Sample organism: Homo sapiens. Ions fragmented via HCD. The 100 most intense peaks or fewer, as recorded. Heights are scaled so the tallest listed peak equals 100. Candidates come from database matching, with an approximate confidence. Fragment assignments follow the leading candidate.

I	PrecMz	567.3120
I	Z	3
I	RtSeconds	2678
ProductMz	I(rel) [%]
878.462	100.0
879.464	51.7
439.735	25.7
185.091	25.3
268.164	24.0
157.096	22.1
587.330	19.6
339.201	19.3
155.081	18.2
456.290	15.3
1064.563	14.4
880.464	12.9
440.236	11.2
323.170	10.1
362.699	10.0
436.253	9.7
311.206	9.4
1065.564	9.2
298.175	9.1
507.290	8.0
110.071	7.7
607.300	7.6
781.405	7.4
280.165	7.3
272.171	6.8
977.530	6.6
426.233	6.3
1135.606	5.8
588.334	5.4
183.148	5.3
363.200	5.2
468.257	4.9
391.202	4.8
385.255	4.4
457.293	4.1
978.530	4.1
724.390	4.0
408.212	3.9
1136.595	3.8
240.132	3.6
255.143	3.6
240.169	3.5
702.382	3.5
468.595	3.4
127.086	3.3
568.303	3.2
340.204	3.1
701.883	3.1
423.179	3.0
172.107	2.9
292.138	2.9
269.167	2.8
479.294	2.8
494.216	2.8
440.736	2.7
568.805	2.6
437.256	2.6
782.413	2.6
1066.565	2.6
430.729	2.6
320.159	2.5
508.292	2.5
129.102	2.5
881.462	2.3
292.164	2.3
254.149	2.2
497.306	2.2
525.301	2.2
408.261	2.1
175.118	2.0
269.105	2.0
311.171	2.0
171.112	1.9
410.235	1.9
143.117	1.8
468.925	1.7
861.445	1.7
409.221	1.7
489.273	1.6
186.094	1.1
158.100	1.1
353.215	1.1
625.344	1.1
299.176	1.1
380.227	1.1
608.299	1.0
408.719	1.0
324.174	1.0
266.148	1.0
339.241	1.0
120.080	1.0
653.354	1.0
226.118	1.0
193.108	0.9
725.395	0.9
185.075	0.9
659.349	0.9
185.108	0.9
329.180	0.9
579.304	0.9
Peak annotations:
y1 +R	175.118
y2 +P	272.171
y3 +L	385.255
y4 +A	456.290
y5 +M	587.330
y6 +H	724.390
y6 2+	362.699
y7 +G	781.405
y8 +P	878.462
y8 2+	439.735
y9 +V	977.530
y9 2+	489.273
y10 +S	1064.563
y11 +A	1135.606
y13 2+ +GL	653.354
y14 2+ +P	701.883
y14 3+	468.257
b2 +SP	185.091
b3 +L	298.175
y2-NH3	255.143
b3-H2O	280.165
a2	157.096
int PG-CO	127.086
int GL-CO	143.117
int PG	155.081
int GL	171.112
int VPG	254.149
int LPG	268.164
int HM	269.105
int PGH	292.138
int GLAS	329.180
int PGLA	339.201
int PGHM	423.179
int PGLAS	426.233
int PGHMA	494.216
int PGLASV	525.301
int PGHMAL	607.300
imm H	110.071
a2 iso1	158.100
b2 iso1	186.094
int LPG iso1	269.167
b3 iso1	299.176
int PGLA iso1	340.204
y6 2+ iso1	363.200
y8 2+ iso1	440.236
y8 2+ iso2	440.736
y4 iso1	457.293
y14 3+ iso1	468.595
y14 3+ iso2	468.925
y5 iso1	588.334
int PGHMAL iso1	608.299
y14 2+ iso1	702.382
y6 iso1	725.395
y7 iso1	782.413
y8 iso1	879.464
y8 iso2	880.464
y8 iso3	881.462
y9 iso1	978.530
y10 iso1	1065.564
y10 iso2	1066.565
Candidate peptides:
#1 SPLPGLASVPGHMALPR, very high, 99%
Mods: none
Cleavages seen: 14 of 16
Protein's organism: Homo sapiens
Observed mass: 1698.914 Da
Order not fixed by the main ion series: S1-P2, G5-L6